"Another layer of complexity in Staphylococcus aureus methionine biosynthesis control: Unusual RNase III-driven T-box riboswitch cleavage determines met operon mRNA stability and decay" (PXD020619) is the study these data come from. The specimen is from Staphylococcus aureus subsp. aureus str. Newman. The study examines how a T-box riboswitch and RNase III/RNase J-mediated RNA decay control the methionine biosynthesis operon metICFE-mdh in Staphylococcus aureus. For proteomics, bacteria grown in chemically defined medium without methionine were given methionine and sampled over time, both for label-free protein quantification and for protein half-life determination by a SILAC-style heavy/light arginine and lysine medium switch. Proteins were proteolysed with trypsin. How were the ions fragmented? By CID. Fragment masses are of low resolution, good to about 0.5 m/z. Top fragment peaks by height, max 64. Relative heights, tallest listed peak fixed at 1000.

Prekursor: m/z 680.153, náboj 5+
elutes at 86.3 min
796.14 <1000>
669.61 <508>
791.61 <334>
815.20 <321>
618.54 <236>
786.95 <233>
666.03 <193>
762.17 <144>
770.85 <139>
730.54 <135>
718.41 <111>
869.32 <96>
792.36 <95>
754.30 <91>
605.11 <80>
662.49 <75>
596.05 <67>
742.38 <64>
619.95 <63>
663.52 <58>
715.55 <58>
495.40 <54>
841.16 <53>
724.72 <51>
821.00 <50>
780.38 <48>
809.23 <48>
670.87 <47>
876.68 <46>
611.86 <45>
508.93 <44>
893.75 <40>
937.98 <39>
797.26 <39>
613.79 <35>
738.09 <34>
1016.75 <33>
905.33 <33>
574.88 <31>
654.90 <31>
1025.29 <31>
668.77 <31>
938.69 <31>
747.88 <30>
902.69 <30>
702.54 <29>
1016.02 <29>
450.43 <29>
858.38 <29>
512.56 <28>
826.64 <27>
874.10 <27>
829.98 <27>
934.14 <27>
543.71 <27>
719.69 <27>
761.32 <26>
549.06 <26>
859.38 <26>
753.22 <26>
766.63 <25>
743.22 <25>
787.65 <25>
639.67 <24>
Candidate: SETIR(+10.01)PELSNASDK(+8.01)VASASSLSQDEVK(+8.01)ELNR(+10.01)
Probability: 0.99
Next best: -
Share of listed intensity explained: 15%; From protein: HTH-type transcriptional regulator MgrA (mgrA, P0C1S0); Protein positions: 102-132; Organism: Staphylococcus aureus; Observed mass: 3395.729 Da; Residues whose order the peaks leave open: S1-S9, S12-A18, S20-L21, S22-R31
Fragment ions:
796.14 <1000> unknown
669.61 <508> unknown
791.61 <334> unknown
815.20 <321> unknown
618.54 <236> y(10)++
786.95 <233> unknown
666.03 <193> unknown
762.17 <144> y(13)++
770.85 <139> unknown
730.54 <135> y(20)+++
718.41 <111> y(12)++
869.32 <96> unknown
792.36 <95> y(22)+++
754.30 <91> y(21)+++
605.11 <80> unknown
662.49 <75> unknown
596.05 <67> unknown
742.38 <64> unknown
619.95 <63> unknown
663.52 <58> unknown
715.55 <58> unknown
495.40 <54> unknown
841.16 <53> unknown
724.72 <51> unknown
821.00 <50> unknown
780.38 <48> unknown
809.23 <48> unknown
670.87 <47> unknown
876.68 <46> unknown
611.86 <45> unknown
508.93 <44> unknown
893.75 <40> unknown
937.98 <39> unknown
797.26 <39> unknown
613.79 <35> unknown
738.09 <34> unknown
1016.75 <33> unknown
905.33 <33> unknown
574.88 <31> unknown
654.90 <31> unknown
1025.29 <31> unknown
668.77 <31> unknown
938.69 <31> unknown
747.88 <30> unknown
902.69 <30> unknown
702.54 <29> unknown
1016.02 <29> unknown
450.43 <29> unknown
858.38 <29> unknown
512.56 <28> unknown
826.64 <27> unknown
874.10 <27> unknown
829.98 <27> unknown
934.14 <27> unknown
543.71 <27> unknown
719.69 <27> unknown
761.32 <26> unknown
549.06 <26> unknown
859.38 <26> unknown
753.22 <26> unknown
766.63 <25> unknown
743.22 <25> unknown
787.65 <25> unknown
639.67 <24> unknown